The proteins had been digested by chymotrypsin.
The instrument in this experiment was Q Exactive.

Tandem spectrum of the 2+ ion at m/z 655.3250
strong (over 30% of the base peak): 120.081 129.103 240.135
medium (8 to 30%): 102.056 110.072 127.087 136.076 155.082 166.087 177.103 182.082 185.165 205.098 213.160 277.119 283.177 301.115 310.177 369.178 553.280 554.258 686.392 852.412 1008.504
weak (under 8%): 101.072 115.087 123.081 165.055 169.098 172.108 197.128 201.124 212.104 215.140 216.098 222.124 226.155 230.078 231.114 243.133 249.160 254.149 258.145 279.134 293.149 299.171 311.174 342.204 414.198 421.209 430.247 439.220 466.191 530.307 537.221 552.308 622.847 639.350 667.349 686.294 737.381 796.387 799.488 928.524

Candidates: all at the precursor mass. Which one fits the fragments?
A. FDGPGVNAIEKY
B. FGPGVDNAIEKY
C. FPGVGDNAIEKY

The answer is B, FGPGVDNAIEKY. In terms of matched b and y ions, the counts are 5 for A, 9 for B and 7 for C.

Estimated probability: 99%
Peaks accounted for: y1 182.082, y2 310.177, y3 439.220, y4 552.308, y6 737.381, y7 852.412, y9 1008.504, y10++ 553.280, b2 205.098, y2-NH3 293.149, y3-H2O 421.209, a2 177.103, internal GPG 212.104, internal PGV 254.149, internal NAI 299.171, internal DNA 301.115, internal GPGV 311.174, internal PGVD 369.178, internal DNAI 414.198, internal PGVDNA 554.258, imm. E 102.056, imm. F 120.081, imm. Y 136.076